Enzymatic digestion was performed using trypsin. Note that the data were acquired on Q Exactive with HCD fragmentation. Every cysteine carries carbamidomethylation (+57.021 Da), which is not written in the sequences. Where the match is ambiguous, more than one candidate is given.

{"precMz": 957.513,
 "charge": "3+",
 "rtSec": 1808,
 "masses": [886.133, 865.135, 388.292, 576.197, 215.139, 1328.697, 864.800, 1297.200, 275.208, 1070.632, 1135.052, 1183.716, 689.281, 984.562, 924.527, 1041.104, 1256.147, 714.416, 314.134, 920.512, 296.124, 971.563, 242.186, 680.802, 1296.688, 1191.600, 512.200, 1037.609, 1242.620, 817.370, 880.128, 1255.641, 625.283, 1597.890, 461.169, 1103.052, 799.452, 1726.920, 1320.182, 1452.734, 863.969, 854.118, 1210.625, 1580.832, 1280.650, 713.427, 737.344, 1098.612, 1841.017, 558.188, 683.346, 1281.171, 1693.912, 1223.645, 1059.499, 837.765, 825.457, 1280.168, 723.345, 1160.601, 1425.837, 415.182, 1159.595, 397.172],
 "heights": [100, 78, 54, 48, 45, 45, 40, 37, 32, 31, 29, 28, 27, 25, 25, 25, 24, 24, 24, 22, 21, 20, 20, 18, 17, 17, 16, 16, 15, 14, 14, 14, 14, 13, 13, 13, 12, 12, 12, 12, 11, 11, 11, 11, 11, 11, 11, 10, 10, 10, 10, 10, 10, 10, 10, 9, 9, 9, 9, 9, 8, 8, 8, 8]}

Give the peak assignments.
y2: 275.208
y3: 388.292
y6: 714.416
y8: 971.563
y9: 1070.632
y10: 1183.716
y12: 1425.837
y12 2+: 713.427
y14: 1597.890
y14 2+: 799.452
y15: 1726.920
y15 2+: 863.969
y16 2+: 920.512
y17 2+: 984.562
y18 2+: 1041.104
y19 2+: 1098.612
y22 2+: 1280.168
y23 2+: 1328.697
y23 3+: 886.133
b2: 215.139
b13 2+: 723.345
y23-NH3 2+: 1320.182
int. PSE-H2O: 296.124
int. PSE: 314.134
int. LEGD: 415.182
int. PSEM[Oxidation]: 461.169
int. PSEM[Oxidation]D: 576.197
int. PSEM[Oxidation]DI: 689.281

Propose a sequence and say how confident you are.
TLPSEM[Oxidation]DIKLEGDEIIVTRPNDLKK
Reliability: 0.99